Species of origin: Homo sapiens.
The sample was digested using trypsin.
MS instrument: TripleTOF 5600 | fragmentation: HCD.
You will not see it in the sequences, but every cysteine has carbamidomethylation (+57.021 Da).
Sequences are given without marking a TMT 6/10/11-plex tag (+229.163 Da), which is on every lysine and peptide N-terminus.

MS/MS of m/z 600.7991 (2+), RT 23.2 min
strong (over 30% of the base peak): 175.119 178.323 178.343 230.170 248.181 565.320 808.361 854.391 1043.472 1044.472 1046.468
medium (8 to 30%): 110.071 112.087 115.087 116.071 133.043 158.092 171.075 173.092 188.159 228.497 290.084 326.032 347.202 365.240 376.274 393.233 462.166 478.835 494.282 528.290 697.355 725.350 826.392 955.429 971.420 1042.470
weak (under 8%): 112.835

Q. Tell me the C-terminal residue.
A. R, that is, arginine.

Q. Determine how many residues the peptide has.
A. It contains 8 residues.

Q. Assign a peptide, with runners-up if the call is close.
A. YTACETAR
Probability correct: 0.99

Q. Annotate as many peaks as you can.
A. 175.119 y1 | 230.170 whole tag | 565.320 b3 | 854.391 b5 | 808.361 y7 | 393.233 b1 | 347.202 y3 | 725.350 b4 | 494.282 b2 | 697.355 a4 | 158.092 y1-NH3 | 826.392 a5 | 955.429 b6 | 133.043 C(cam) immonium | 462.166 int(TACE) | 112.087 R-NH3 immonium | 365.240 a1

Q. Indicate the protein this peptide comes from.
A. Prothrombin (F2, P00734), residues 87 to 94.

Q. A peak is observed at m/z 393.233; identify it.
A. The peak at m/z 393.233 is b1: the first residue (Y), charge 1+.

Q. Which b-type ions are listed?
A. b1, b2, b3, b4, b5 and b6.

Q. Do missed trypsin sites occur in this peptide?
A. It has none.